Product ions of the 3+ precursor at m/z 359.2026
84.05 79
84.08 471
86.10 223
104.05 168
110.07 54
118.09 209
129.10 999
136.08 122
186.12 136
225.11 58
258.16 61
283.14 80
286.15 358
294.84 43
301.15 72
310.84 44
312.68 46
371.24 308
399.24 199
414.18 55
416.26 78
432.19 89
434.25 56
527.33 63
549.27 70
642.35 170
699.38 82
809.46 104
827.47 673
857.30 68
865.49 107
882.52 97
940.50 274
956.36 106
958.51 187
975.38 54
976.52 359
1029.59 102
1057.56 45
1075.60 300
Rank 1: REIKDGKMV 99%
Modified residues: none; Precursor error: +0.4 ppm; Share of listed intensity explained: 64%; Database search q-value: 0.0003
Peaks accounted for: immonium E-H2O 84.05, immonium K-NH3 84.08, immonium L/I 86.10, immonium M 104.05, y1 118.09, int. GK 186.12, a2 258.16, b2 286.15, int. KDG 301.15, b5-H2O 2+ 312.68, a3 371.24, b3 399.24, int. DGKM 432.19, y4 434.25, b4 527.33, y5 549.27, b5 642.35, b6 699.38, b7-H2O 809.46, b7 827.47, b8-H2O 940.50, b8 958.51, parent 1075.60

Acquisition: Sample source (organism): Homo sapiens. Digestion protocol: none (no protease). Mass spectrometer used: orbitrap.